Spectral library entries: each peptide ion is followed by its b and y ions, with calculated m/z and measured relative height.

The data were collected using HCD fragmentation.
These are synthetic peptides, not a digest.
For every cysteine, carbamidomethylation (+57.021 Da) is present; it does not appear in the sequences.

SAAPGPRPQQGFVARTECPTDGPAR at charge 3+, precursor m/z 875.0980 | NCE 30
'159.0764' '6' = b2
'175.1190' '7' = y1
'230.1135' '3' = b3
'357.1825' '2' = y7 2+
'400.2303' '100' = y4
'713.3577' '5' = y7
'760.9077' '5' = b15 2+
'811.4315' '5' = b16 2+
'817.3912' '3' = y15 2+
'873.3883' '7' = y8
'993.9761' '5' = y18 2+
'1103.4786' '5' = y10
'1112.5319' '98' = b21 2+
'1141.0426' '9' = b22 2+
'1189.5690' '4' = b23 2+
'1225.0875' '4' = b24 2+

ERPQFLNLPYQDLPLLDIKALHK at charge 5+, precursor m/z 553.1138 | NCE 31
'147.1128' '12' = y1
'284.1717' '6' = y2
'286.1510' '5' = b2
'329.6690' '6' = b5 2+
'355.2396' '9' = y6 2+
'383.2448' '8' = y10 3+
'386.2110' '4' = b6 2+
'397.2558' '3' = y3
'443.2325' '13' = b7 2+
'468.2929' '8' = y4
'469.2951' '9' = y8 2+
'499.7745' '24' = b8 2+
'511.2623' '17' = b4
'525.8372' '5' = y9 2+
'548.3009' '15' = b9 2+
'574.3635' '100' = y10 2+
'588.6733' '14' = y15 3+
'596.3879' '5' = y5
'629.8326' '6' = b10 2+
'630.9055' '9' = y11 2+
'658.3307' '28' = b5
'688.4190' '13' = y12 2+
'709.4719' '7' = y6
'752.4483' '12' = y13 2+
'771.4148' '6' = b6
'824.4988' '11' = y7
'882.5063' '13' = y15 2+
'885.4577' '22' = b7
'937.5829' '15' = y8
'998.5418' '25' = b8
'1147.7197' '8' = y10

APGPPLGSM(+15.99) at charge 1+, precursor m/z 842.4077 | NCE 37
'166.0532' '19' = y1
'169.0972' '33' = b2
'226.1186' '41' = b3
'253.0853' '12' = y2
'310.1067' '17' = y3
'323.1714' '50' = b4
'420.2242' '15' = b5
'423.1908' '9' = y4
'520.2436' '64' = y5
'533.3082' '29' = b6
'590.3297' '13' = b7
'617.2963' '100' = y6
'674.3178' '18' = y7
'677.3617' '5' = b8
'771.3705' '16' = y8